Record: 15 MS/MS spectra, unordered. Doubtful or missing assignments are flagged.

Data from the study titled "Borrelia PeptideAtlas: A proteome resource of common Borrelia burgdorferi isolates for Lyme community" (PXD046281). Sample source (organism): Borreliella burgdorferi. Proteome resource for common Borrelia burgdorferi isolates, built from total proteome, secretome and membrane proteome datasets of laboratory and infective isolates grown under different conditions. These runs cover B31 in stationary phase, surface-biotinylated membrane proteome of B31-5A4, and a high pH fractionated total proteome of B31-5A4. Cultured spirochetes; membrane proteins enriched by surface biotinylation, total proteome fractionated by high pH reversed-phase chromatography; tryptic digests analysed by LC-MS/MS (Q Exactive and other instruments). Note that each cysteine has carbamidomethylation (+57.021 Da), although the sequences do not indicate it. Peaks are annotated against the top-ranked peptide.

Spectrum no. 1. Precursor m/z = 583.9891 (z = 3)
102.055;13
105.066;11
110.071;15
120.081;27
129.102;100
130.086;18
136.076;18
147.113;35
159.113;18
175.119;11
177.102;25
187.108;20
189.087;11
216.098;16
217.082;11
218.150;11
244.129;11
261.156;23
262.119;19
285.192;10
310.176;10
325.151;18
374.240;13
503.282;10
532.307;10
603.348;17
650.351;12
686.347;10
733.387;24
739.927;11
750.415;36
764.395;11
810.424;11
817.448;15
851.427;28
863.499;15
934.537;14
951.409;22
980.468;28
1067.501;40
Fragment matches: 147.113 (y1), 218.150 (y2), 532.307 (y5), 603.348 (y6), 750.415 (y7), 863.499 (y8), 934.537 (y9), 733.387 (y14++), 129.102 (y1-H2O), 130.086 (y1-NH3), 120.081 (imm(F))
Possible sequences:
1) [Acetyl]-IKNSSDKAIFASNLAK via the M+1 peak [firm, 98%]
Mods: acetylation on the N-terminus
Explained intensity: 40%
Precursor neutral mass: 1748.945 Da (M+1 peak)

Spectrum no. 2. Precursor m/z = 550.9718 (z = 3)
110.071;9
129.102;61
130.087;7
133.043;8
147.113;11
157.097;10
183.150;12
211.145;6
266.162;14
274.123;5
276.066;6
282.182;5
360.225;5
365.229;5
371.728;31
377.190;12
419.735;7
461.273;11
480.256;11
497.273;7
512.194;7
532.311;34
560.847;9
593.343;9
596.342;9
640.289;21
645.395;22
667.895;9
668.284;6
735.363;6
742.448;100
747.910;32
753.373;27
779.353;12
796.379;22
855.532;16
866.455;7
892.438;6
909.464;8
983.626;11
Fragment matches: 147.113 (y1), 360.225 (y3), 461.273 (y4), 532.311 (y5), 645.395 (y6), 742.448 (y7), 371.728 (y7++), 855.532 (y8), 983.626 (y9), 560.847 (y10++), 667.895 (y12++), 747.910 (y13++), 129.102 (y1-H2O), 130.087 (y1-NH3), 183.150 (internal IP-CO), 211.145 (internal IP), 266.162 (internal HK), 276.066 (internal CD), 282.182 (internal PLA), 365.229 (internal VHK), 480.256 (internal DVHK), 497.273 (internal PLATN), 512.194 (internal CDVH), 596.342 (internal PLATNV), 110.071 (imm(H)), 133.043 (imm(C(cam)))
Possible sequences:
1) [Acetyl]-LCDVHKIPLATNVK via the M+1 peak [good, 90%]
Mods: acetylation on the N-terminus
Explained intensity: 74%
Precursor neutral mass: 1649.894 Da (M+1 peak)

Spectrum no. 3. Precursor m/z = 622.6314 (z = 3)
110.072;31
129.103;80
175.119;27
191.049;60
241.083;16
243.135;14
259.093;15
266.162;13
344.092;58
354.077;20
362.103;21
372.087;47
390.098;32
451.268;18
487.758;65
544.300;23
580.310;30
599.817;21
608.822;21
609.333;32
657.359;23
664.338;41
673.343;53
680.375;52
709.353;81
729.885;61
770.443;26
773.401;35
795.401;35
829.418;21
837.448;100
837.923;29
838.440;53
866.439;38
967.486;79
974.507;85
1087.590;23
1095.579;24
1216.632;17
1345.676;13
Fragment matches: 175.119 (y1), 451.268 (y3), 580.310 (y4), 709.353 (y5), 837.448 (y6), 974.507 (y7), 487.758 (y7++), 1087.590 (y8), 544.300 (y8++), 1216.632 (y9), 608.822 (y9++), 1345.676 (y10), 673.343 (y10++), 729.885 (y11++), 773.401 (y12++), 837.923 (y13++), 599.817 (y9-H2O++), 664.338 (y10-H2O++), 241.083 (internal EE-H2O), 243.135 (internal LE), 259.093 (internal EE), 266.162 (internal HK), 110.072 (imm(H)), 609.333 (y9++ isotope), 838.440 (y6 isotope)
Possible sequences:
1) [Acetyl]-M[Oxidation]ESLEEIHKEEYLR via the M+2 peak [firm, 99%]
Mods: acetylation on the N-terminus and oxidation on M1
Explained intensity: 60%
Precursor neutral mass: 1864.872 Da (M+2 peak)

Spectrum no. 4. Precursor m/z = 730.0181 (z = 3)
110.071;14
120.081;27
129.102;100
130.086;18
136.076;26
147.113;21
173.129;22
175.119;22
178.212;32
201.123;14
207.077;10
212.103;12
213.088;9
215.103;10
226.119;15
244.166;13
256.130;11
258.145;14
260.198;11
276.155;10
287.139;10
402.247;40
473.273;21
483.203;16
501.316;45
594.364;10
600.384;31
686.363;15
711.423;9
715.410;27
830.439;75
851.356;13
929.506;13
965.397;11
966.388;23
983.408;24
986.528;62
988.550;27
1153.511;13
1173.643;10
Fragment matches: none
Possible sequences: unassigned
Precursor neutral mass: 2187.032 Da

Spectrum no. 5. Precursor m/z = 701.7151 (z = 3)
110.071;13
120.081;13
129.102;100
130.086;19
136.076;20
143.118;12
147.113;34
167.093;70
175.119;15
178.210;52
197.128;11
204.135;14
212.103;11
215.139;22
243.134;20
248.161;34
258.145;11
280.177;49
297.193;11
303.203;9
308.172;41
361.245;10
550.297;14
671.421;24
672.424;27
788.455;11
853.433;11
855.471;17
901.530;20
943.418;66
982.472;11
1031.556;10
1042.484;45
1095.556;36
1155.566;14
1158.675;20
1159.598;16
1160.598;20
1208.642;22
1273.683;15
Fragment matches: none
Possible sequences: no reliable match
Precursor neutral mass: 2102.123 Da

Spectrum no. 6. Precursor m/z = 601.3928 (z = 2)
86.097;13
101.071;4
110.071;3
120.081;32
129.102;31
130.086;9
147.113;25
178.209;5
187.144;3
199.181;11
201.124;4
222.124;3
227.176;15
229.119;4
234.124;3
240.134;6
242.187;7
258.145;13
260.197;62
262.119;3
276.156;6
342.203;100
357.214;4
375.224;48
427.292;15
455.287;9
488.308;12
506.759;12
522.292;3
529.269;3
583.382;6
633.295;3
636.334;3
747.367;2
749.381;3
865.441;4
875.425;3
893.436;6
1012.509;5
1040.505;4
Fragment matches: none
Possible sequences: unidentified
Precursor neutral mass: 1200.771 Da

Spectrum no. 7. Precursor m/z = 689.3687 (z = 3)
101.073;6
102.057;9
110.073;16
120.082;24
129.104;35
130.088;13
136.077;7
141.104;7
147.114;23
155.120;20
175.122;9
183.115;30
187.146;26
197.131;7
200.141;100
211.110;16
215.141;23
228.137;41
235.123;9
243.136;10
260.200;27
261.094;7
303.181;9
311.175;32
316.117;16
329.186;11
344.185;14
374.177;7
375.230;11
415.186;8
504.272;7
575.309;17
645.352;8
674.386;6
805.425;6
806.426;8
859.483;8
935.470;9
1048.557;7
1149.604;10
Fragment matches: none
Possible sequences: unassigned
Precursor neutral mass: 2065.084 Da

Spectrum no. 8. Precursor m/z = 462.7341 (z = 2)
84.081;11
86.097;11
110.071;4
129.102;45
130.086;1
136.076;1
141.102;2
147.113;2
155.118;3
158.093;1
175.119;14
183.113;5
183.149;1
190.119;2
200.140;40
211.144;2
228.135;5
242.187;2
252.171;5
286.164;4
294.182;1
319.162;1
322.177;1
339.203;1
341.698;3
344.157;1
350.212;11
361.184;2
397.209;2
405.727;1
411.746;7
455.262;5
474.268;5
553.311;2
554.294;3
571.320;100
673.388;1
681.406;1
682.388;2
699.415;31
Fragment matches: none
Possible sequences: no confident match
Precursor neutral mass: 923.454 Da

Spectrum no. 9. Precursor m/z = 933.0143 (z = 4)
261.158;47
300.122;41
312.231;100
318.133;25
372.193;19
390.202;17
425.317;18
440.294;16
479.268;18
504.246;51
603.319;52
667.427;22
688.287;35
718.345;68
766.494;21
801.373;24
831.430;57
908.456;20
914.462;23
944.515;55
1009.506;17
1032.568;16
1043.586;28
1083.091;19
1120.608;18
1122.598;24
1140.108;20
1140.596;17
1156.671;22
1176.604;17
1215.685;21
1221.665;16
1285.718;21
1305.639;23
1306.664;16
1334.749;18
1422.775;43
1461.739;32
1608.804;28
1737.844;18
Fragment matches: none
Possible sequences: none found
Precursor neutral mass: 3728.028 Da

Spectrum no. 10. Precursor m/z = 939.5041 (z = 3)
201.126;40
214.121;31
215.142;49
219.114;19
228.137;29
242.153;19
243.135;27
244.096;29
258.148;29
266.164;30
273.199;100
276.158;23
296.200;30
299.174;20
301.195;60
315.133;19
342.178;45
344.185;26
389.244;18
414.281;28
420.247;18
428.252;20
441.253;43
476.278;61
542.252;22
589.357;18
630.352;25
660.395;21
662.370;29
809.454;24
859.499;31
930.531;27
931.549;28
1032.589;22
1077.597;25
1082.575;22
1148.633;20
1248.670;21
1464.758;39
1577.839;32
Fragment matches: none
Possible sequences: unknown
Precursor neutral mass: 2815.490 Da

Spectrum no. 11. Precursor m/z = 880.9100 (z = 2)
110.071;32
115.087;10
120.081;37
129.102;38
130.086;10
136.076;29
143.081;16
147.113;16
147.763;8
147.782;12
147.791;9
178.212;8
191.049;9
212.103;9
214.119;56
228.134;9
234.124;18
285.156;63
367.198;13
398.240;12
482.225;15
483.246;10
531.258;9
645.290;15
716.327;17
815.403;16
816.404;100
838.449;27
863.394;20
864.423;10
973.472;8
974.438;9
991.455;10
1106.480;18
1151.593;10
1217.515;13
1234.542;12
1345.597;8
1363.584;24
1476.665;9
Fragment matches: 147.113 (y1), 367.198 (y3), 482.225 (y4), 645.290 (y5), 716.327 (y6), 863.394 (y7), 991.455 (y8), 1106.480 (y9), 1234.542 (y10), 1363.584 (y11), 1476.665 (y12), 129.102 (y1-H2O), 130.086 (y1-NH3), 1217.515 (y10-NH3), 120.081 (imm(F)), 136.076 (imm(Y))
Possible sequences:
1) [Acetyl]-VAALEQDQFAYDGYK via the M+1 peak [good, 90%]
Mods: acetylation on the N-terminus
Explained intensity: 38%
Precursor neutral mass: 1759.805 Da (M+1 peak)

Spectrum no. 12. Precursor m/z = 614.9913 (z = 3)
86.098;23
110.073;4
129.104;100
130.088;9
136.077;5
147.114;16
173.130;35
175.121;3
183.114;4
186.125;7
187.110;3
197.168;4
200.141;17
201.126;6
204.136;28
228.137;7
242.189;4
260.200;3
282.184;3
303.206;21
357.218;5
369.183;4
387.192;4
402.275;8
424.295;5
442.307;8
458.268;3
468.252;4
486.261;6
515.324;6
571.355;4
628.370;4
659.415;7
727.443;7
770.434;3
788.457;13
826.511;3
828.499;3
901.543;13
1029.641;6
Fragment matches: none
Possible sequences: none found
Precursor neutral mass: 1841.952 Da

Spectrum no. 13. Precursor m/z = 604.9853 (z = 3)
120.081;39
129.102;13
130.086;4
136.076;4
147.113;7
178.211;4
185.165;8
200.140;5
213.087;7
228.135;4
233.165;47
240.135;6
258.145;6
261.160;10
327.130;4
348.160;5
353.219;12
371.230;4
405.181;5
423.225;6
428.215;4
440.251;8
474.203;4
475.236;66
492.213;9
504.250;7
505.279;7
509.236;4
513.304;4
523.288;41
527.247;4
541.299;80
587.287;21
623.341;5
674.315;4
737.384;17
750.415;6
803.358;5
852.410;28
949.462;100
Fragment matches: none
Possible sequences: no confident match
Precursor neutral mass: 1811.934 Da

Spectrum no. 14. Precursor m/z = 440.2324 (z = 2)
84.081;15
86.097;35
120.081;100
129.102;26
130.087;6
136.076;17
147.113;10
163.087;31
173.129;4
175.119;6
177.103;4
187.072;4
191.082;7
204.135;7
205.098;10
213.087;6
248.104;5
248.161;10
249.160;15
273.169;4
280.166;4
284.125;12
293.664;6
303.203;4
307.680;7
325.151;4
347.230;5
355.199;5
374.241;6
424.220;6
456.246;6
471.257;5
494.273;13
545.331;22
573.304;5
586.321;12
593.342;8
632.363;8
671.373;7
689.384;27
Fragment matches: 147.113 (y1), 248.161 (y2), 347.230 (y3), 545.331 (y5), 273.169 (y5++), 632.363 (y6), 689.384 (y7), 129.102 (y1-H2O), 130.087 (y1-NH3), 307.680 (y6-H2O++), 671.373 (y7-H2O), 84.081 (imm(K-NH3)), 120.081 (imm(F))
Possible sequences:
1) [Acetyl]-FGSPTVTK via the M+1 peak [good, 90%]
Mods: acetylation on the N-terminus
Explained intensity: 50%
Precursor neutral mass: 878.450 Da (M+1 peak)

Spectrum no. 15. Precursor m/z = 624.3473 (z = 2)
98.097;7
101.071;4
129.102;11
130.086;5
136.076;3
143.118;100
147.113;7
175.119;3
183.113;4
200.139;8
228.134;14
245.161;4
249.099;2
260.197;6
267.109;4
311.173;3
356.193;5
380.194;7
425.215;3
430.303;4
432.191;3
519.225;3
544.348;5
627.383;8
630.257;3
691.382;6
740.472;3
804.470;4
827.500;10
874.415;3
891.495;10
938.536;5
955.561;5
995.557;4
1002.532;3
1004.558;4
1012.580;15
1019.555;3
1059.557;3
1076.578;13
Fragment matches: none
Possible sequences: no peptide assigned
Precursor neutral mass: 1246.680 Da